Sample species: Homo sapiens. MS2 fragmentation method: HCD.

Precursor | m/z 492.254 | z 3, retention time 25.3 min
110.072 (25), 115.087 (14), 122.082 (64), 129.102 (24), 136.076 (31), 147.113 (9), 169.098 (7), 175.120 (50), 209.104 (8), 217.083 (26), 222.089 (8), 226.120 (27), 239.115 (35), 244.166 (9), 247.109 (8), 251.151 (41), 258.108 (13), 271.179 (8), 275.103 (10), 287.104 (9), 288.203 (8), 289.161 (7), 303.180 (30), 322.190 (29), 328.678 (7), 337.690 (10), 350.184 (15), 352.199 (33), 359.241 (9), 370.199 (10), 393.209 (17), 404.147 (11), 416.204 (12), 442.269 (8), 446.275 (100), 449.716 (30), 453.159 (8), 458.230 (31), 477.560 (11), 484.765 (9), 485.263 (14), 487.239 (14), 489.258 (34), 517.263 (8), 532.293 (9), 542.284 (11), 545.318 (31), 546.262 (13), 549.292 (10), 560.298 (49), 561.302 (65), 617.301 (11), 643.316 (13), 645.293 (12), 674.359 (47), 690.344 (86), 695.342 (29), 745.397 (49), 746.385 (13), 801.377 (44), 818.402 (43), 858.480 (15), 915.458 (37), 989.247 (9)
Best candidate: THLHAPQEDSAIR
Certainty: 0.99
Formula: C62H99N21O21 | Explained intensity: 56% | Precursor neutral mass: 1473.740 Da | Order taken from the database: T1-H2
Explained peaks: 446.28 [y4], 690.34 [y6], 561.30 [y5], 175.12 [y1], 560.30 [b5], 801.38 [y7-NH3], 818.40 [y7], 251.15 [internal-HL], 915.46 [y8], 239.12 [b2], 489.26 [b4], 352.20 [b3], 458.23 [y8 2+], 449.72 [y8-NH3 2+], 322.19 [internal-LHA], 226.12 [internal-PQ], 110.07 [immonium H], 393.21 [b7 2+], 258.11 [internal-QE], 542.28 [b5-H2O], 359.24 [y3], 288.20 [y2], 209.10 [internal-HA], 271.18 [y2-NH3], 169.10 [internal-AP]